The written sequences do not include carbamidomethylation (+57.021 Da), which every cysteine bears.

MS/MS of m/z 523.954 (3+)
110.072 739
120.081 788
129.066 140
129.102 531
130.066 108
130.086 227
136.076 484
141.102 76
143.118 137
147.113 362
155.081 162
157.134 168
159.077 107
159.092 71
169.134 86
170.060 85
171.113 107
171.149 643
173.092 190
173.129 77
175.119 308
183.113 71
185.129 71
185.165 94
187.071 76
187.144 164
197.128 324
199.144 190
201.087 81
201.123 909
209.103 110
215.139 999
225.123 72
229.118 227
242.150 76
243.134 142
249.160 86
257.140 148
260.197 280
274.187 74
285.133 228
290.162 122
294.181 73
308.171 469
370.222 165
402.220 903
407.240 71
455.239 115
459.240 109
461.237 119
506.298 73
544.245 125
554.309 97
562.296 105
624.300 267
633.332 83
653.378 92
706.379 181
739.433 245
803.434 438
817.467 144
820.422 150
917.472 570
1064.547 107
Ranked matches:
1. VVAVHFPPVYANEK: very strong, 99%
Modifications: none
Elemental formula: C75H112N18O19
Bond coverage: 7 of 13
Protein: Metallophosphoesterase (MXAN_0344, Q1DFF5)
Location: 175-188
Precursor neutral mass: 1568.840 Da
Stretches of unproven order: A3-H5, P8-V9, A11-E13
Fragment assignments:
m/z 147.113: y1
m/z 461.237: y4
m/z 624.300: y5
m/z 820.422: y7
m/z 917.472: y8
m/z 459.240: y8^2
m/z 1064.547: y9
m/z 199.144: b2
m/z 653.378: b6
m/z 129.102: y1-H2O
m/z 130.086: y1-NH3
m/z 130.066: y2-NH3^2
m/z 171.149: a2
m/z 294.181: PPV internal
m/z 308.171: AVH internal
m/z 407.240: VAVH internal
m/z 455.239: AVHF internal
m/z 110.072: imm H
m/z 120.081: imm F
m/z 136.076: imm Y

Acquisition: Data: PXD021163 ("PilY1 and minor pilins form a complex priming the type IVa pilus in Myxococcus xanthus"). This one is from Myxococcus xanthus DK 1622. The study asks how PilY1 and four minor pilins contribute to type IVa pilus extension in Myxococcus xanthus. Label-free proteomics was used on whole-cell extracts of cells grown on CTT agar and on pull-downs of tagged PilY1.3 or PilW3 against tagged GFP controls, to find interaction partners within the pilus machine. Sample details: strain: DK1622 derivative. The peptides come from proteins digested with trypsin. Acquisition was done on Q Exactive.